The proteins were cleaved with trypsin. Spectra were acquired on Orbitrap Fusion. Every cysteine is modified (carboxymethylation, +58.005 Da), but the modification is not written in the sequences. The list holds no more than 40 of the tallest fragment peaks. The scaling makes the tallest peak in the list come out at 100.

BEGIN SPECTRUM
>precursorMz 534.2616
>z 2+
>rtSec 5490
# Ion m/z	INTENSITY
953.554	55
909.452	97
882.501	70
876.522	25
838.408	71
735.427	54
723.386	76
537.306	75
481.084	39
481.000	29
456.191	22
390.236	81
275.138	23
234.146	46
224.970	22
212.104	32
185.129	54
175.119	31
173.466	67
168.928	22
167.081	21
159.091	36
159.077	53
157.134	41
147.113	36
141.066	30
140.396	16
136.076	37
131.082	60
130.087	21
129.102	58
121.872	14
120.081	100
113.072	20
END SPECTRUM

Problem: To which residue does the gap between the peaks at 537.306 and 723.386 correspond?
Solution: The difference is 186.080, which corresponds to tryptophan (W), residue mass 186.079.

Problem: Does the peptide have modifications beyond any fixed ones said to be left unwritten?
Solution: No, none to report.

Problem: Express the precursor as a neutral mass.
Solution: The value is 1066.509 Da, the product of (m/z − 1.00728) and 2.

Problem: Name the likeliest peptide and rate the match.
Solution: {"GTADWFGVSK": "near certain"}

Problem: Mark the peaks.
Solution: 120.081 [imm. F] | 129.102 [y1-H2O] | 130.087 [y1-NH3] | 131.082 [a2] | 141.066 [b2-H2O] | 147.113 [y1] | 159.077 [b2] | 159.091 [imm. W] | 212.104 [b3-H2O] | 234.146 [y2] | 390.236 [y4] | 537.306 [y5] | 723.386 [y6] | 838.408 [y7] | 909.452 [y8]

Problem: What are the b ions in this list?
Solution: b2.

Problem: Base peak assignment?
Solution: The peak at m/z 120.081 belongs to imm. F, i.e. the immonium ion of phenylalanine.

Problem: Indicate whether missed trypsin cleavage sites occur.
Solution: No missed sites.